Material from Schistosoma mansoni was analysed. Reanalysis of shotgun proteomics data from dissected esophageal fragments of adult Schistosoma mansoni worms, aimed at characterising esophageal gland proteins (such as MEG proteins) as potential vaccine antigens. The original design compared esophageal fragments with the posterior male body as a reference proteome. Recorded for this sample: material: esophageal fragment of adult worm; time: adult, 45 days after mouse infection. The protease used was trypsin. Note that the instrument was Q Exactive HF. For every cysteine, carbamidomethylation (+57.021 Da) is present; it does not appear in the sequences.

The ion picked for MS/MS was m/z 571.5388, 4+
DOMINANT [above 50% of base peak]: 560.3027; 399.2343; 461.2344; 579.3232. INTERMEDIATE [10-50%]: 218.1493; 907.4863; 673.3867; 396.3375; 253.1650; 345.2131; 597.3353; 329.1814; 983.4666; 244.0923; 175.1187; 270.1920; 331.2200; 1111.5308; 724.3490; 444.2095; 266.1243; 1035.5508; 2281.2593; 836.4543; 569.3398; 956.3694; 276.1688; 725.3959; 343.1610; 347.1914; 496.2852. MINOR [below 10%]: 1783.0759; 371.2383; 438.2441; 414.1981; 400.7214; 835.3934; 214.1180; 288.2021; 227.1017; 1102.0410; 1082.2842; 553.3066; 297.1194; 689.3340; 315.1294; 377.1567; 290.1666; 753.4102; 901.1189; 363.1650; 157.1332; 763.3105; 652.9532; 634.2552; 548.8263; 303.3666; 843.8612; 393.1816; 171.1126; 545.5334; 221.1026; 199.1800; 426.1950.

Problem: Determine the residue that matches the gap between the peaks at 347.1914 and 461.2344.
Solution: The gap amounts to 114.0430; the matching residue is asparagine (N) at residue mass 114.0429.

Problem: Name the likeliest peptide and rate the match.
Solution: IREPTQEEQHQAYIVNEAK
ID confidence: 99%

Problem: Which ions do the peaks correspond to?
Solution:
ion	m/z
y2 +AK	218.1493
y3 +E	347.1914
y4 +N	461.2344
y5 +V	560.3027
y6 +I	673.3867
y7 +Y	836.4543
y8 +A	907.4863
y9 +Q	1035.5508
b2 +IR	270.1920
b3 +E	399.2343
b4 +P	496.2852
b5 +T	597.3353
b6 +Q	725.3959
b9 +EEQ	1111.5308
b12(2+) +HQA	724.3490
b17(3+)	689.3340
y3-H2O	329.1814
y4-NH3	444.2095
y14-NH3(2+)	835.3934
b2-NH3	253.1650
b5-H2O	579.3232
b5-H2O(2+)	290.1666
a3	371.2383
a5	569.3398
int(VN)	214.1180
int(EP)	227.1017
int(NE)	244.0923
int(QH)	266.1243
int(NEA-H2O)	297.1194
int(NEA)	315.1294
int(VNE)	343.1610
int(QAY)	363.1650
int(VNEA)	414.1981

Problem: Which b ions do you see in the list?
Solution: b2, b3, b4, b5, b6, b9, b12 and b17.

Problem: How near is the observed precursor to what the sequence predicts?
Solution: The error is -1.3 ppm relative to the theoretical m/z of 571.5396.

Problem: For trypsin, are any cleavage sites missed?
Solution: Missed after R2; count 1.

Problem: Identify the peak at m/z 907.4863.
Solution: m/z 907.4863 represents y8, namely the last 8 residues (AYIVNEAK), charge 1+.